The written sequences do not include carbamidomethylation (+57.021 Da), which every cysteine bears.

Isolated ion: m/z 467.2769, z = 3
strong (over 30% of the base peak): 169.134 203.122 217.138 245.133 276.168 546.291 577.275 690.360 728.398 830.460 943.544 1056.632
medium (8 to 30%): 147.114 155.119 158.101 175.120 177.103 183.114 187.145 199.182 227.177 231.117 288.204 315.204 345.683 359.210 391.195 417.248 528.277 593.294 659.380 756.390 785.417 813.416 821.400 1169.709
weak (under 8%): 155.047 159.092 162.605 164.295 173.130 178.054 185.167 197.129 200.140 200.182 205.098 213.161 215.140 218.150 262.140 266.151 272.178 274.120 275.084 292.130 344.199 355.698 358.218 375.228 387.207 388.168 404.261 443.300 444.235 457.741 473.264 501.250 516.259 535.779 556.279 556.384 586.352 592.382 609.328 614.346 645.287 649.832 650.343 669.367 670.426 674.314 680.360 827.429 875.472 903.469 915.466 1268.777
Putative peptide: MVILLCNLKPAK - confident
Mods: only the fixed ones
Molecular formula: C63H114N16O15S2
Calculated monoisotopic mass: 1398.8091 Da
Mass error: -0.2 ppm
Bonds covered: 11 of 11
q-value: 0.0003
Ions assigned: 147.114 -> y1 +K, 218.150 -> y2 +A, 315.204 -> y3 +P, 443.300 -> y4 +K, 556.384 -> y5 +L, 670.426 -> y6 +N, 830.460 -> y7 +C, 943.544 -> y8 +L, 1056.632 -> y9 +L, 1169.709 -> y10 +I, 1268.777 -> y11 +V, 231.117 -> b2 +MV, 344.199 -> b3 +I, 200.140 -> y2-H2O, 827.429 -> b7-NH3, 203.122 -> a2, 387.207 -> int LLC, 388.168 -> int LCN, 501.250 -> int LLCN, 516.259 -> int CNLK

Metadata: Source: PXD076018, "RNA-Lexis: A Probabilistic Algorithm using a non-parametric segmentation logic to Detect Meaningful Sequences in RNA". Sampled organism(s): Homo sapiens. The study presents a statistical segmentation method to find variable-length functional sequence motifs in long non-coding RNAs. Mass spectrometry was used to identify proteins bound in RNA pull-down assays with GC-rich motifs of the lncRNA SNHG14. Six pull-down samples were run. Proteolysis: trypsin. Acquired on Orbitrap Exploris 480. Processing: isotope clusters collapsed and converted to charge 1; other peaks left as measured.